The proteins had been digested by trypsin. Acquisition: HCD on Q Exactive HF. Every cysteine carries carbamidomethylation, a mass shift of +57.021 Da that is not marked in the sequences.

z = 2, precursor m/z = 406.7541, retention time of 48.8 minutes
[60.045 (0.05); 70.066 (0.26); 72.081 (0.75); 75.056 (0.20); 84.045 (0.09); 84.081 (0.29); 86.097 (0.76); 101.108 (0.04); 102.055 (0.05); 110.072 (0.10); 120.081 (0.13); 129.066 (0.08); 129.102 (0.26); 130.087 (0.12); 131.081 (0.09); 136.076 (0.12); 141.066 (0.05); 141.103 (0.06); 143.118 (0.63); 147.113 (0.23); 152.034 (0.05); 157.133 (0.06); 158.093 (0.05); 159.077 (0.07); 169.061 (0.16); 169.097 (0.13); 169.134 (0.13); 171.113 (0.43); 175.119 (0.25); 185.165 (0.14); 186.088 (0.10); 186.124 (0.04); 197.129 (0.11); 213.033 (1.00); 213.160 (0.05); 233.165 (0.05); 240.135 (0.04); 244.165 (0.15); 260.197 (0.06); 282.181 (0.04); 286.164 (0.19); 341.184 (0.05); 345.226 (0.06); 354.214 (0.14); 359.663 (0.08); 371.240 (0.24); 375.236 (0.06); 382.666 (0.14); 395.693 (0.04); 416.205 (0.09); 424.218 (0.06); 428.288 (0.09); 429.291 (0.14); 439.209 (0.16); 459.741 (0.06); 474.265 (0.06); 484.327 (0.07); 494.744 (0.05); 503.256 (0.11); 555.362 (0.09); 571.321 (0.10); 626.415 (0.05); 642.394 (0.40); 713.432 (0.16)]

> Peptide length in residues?
Number of residues: 8.

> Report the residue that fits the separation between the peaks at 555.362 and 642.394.
With a residue mass of 87.032, serine (S) matches the gap of 87.032.

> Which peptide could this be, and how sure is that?
1) VASALPVR, probability 0.99

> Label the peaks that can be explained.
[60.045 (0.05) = immonium S; 70.066 (0.26) = immonium P; 72.081 (0.75) = immonium V; 75.056 (0.20) = unknown; 84.045 (0.09) = unknown; 84.081 (0.29) = unknown; 86.097 (0.76) = immonium L/I; 101.108 (0.04) = unknown; 102.055 (0.05) = unknown; 110.072 (0.10) = unknown; 120.081 (0.13) = unknown; 129.066 (0.08) = unknown; 129.102 (0.26) = unknown; 130.087 (0.12) = unknown; 131.081 (0.09) = int. AS-CO; 136.076 (0.12) = unknown; 141.066 (0.05) = int. AS-H2O; 141.103 (0.06) = unknown; 143.118 (0.63) = a2; 147.113 (0.23) = unknown; 152.034 (0.05) = unknown; 157.133 (0.06) = unknown; 158.093 (0.05) = y1-NH3; 159.077 (0.07) = int. AS; 169.061 (0.16) = unknown; 169.097 (0.13) = unknown; 169.134 (0.13) = int. PV-CO; 171.113 (0.43) = b2; 175.119 (0.25) = y1; 185.165 (0.14) = unknown; 186.088 (0.10) = unknown; 186.124 (0.04) = unknown; 197.129 (0.11) = int. PV; 213.033 (1.00) = unknown; 213.160 (0.05) = unknown; 233.165 (0.05) = unknown; 240.135 (0.04) = b3-H2O; 244.165 (0.15) = unknown; 260.197 (0.06) = unknown; 282.181 (0.04) = int. ALP; 286.164 (0.19) = unknown; 341.184 (0.05) = unknown; 345.226 (0.06) = unknown; 354.214 (0.14) = y3-NH3; 359.663 (0.08) = unknown; 371.240 (0.24) = y3; 375.236 (0.06) = unknown; 382.666 (0.14) = unknown; 395.693 (0.04) = unknown; 416.205 (0.09) = unknown; 424.218 (0.06) = unknown; 428.288 (0.09) = unknown; 429.291 (0.14) = unknown; 439.209 (0.16) = unknown; 459.741 (0.06) = unknown; 474.265 (0.06) = unknown; 484.327 (0.07) = y4; 494.744 (0.05) = unknown; 503.256 (0.11) = unknown; 555.362 (0.09) = y5; 571.321 (0.10) = unknown; 626.415 (0.05) = unknown; 642.394 (0.40) = y6; 713.432 (0.16) = y7]

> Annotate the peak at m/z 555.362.
The peak at m/z 555.362 comes from y5, that is, the last 5 residues (ALPVR), charge 1+.

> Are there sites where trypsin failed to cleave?
None present.

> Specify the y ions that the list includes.
y1, y3, y4, y5, y6 and y7.